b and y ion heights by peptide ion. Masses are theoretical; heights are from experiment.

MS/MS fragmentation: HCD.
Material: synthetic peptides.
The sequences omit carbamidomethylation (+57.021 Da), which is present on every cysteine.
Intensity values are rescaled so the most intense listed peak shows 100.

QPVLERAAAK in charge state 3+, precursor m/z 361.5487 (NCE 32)
(147.113, 100) "y1"
(218.150, 17) "y2"
(258.666, 10) "y5++"
(289.187, 7) "y3"
(323.188, 29) "y6++"
(360.224, 7) "y4"
(362.211, 29) "b6++"
(379.730, 83) "y7++"
(429.264, 22) "y8++"
(433.248, 6) "b8++"
(468.767, 45) "b9++"
(477.790, 3) "y9++"
(516.325, 8) "y5"
(645.368, 30) "y6"
(758.452, 29) "y7"
(857.520, 5) "y8"

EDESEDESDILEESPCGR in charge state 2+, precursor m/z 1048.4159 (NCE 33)
(175.119, 9) "y1"
(232.140, 13) "y2"
(245.077, 29) "b2"
(374.119, 19) "b3"
(392.171, 2) "y3"
(461.151, 18) "b4"
(489.224, 79) "y4"
(576.256, 89) "y5"
(590.194, 4) "b5"
(705.298, 55) "y6"
(834.341, 82) "y7"
(947.425, 100) "y8"
(1036.323, 14) "b9"
(1060.509, 30) "y9"
(1175.536, 24) "y10"
(1262.568, 49) "y11"
(1391.611, 14) "y12"
(1506.638, 15) "y13"

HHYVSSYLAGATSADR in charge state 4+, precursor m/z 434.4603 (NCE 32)
(138.066, 2) "b2++"
(175.119, 100) "y1"
(224.611, 3) "y4++"
(275.125, 35) "b2"
(290.146, 10) "y2"
(312.648, 5) "b5++"
(356.164, 5) "b6++"
(361.183, 26) "y3"
(437.696, 15) "b7++"
(438.188, 24) "b3"
(448.215, 65) "y4"
(494.238, 13) "b8++"
(529.756, 4) "b9++"
(537.257, 14) "b4"
(549.263, 49) "y5"
(558.267, 4) "b10++"
(620.300, 7) "y6"
(624.289, 5) "b5"
(677.321, 29) "y7"
(711.321, 21) "b6"
(748.358, 11) "y8"
(874.384, 36) "b7"
(987.468, 5) "b8"

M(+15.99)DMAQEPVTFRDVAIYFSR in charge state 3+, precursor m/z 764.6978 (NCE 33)
(175.119, 24) "y1"
(263.070, 46) "b2"
(394.110, 46) "b3"
(409.219, 12) "y3"
(572.283, 11) "y4"
(687.862, 15) "y11++"
(756.404, 17) "y6"
(785.922, 100) "y13++"
(850.444, 54) "y14++"
(855.472, 11) "y7"
(914.473, 61) "y15++"
(949.992, 91) "y16++"
(970.499, 13) "y8"
(1015.512, 31) "y17++"
(1073.025, 14) "y18++"
(1126.600, 11) "y9"

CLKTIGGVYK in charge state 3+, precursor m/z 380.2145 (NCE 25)
(147.113, 30) "y1"
(205.126, 2) "y3++"
(262.147, 11) "y5++"
(274.122, 5) "b2"
(310.176, 35) "y2"
(402.217, 4) "b3"
(409.245, 10) "y3"
(433.261, 5) "y8++"
(466.266, 20) "y4"
(503.265, 32) "b4"
(523.287, 100) "y5"
(636.372, 4) "y6"

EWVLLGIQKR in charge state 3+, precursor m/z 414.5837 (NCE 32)
(175.119, 17) "y1"
(216.140, 1) "y3++"
(272.682, 6) "y4++"
(301.193, 38) "y5++"
(303.214, 8) "y2"
(316.129, 4) "b2"
(357.735, 66) "y6++"
(414.277, 38) "y7++"
(415.198, 1) "b3"
(431.272, 27) "y3"
(463.811, 15) "y8++"
(544.357, 10) "y4"
(556.851, 1) "y9++"
(601.378, 100) "y5"
(714.462, 49) "y6"
(827.546, 6) "y7"
(926.615, 1) "y8"

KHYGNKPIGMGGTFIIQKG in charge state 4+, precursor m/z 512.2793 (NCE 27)
(204.134, 40) "y2"
(223.142, 15) "y4++"
(266.161, 6) "b2"
(279.684, 21) "y5++"
(332.193, 24) "y3"
(353.218, 14) "y6++"
(429.224, 4) "b3"
(445.277, 100) "y4"
(447.896, 5) "b13+++"
(558.361, 42) "y5"
(563.795, 4) "b10++"
(620.816, 20) "b12++"
(671.340, 71) "b13++"
(705.429, 7) "y6"
(744.874, 82) "b14++"
(801.417, 22) "b15++"

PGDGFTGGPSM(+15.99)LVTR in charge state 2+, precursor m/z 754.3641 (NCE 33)
(155.081, 25) "b2"
(175.119, 25) "y1"
(270.108, 100) "b3"
(276.167, 29) "y2"
(327.130, 68) "b4"
(375.235, 17) "y3"
(410.223, 5) "y7++"
(438.734, 5) "y8++"
(474.198, 42) "b5"
(488.319, 13) "y4"
(517.769, 6) "y10++"
(575.246, 12) "b6"
(635.354, 5) "y5"
(689.289, 6) "b8"
(705.838, 2) "y14++"
(819.439, 37) "y7"
(876.461, 41) "y8"
(933.482, 97) "y9"
(1020.409, 2) "b11"
(1034.530, 96) "y10"
(1133.493, 2) "b12"
(1181.598, 12) "y11"
(1238.620, 12) "y12"
(1353.647, 9) "y13"
(1410.668, 15) "y14"

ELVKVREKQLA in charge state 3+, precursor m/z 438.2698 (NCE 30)
(203.139, 35) "y2"
(243.134, 23) "b2"
(331.198, 2) "y3"
(363.237, 2) "b6++"
(372.722, 4) "y6++"
(422.256, 19) "y7++"
(486.303, 79) "y8++"
(491.806, 42) "b8++"
(535.838, 100) "y9++"
(555.835, 15) "b9++"
(588.335, 2) "y5"
(592.380, 18) "y10++"
(612.377, 17) "b10++"
(744.436, 2) "y6"
(843.505, 7) "y7"
(854.509, 2) "b7"

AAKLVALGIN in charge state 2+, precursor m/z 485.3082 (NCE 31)
(133.061, 100) "y1"
(143.081, 2) "b2"
(246.145, 8) "y2"
(271.176, 4) "b3"
(303.166, 4) "y3"
(334.229, 1) "b7++"
(362.739, 1) "b8++"
(384.261, 12) "b4"
(416.250, 3) "y4"
(483.329, 15) "b5"
(487.287, 3) "y5"
(554.366, 16) "b6"
(586.356, 1) "y6"
(667.450, 10) "b7"
(724.472, 39) "b8"
(827.535, 2) "y8"
(837.556, 7) "b9"

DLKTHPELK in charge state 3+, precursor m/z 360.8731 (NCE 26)
(147.113, 17) "y1"
(229.118, 8) "b2"
(243.650, 100) "y4++"
(260.197, 35) "y2"
(298.164, 6) "b5++"
(312.179, 6) "y5++"
(346.690, 1) "b6++"
(357.213, 3) "b3"
(362.703, 18) "y6++"
(389.239, 8) "y3"
(411.211, 18) "b7++"
(426.751, 38) "y7++"
(458.261, 4) "b4"
(467.753, 3) "b8++"
(483.293, 4) "y8++"
(486.292, 45) "y4"
(595.320, 10) "b5"
(623.351, 6) "y5"
(724.399, 8) "y6"
(821.415, 1) "b7"
(852.494, 1) "y7"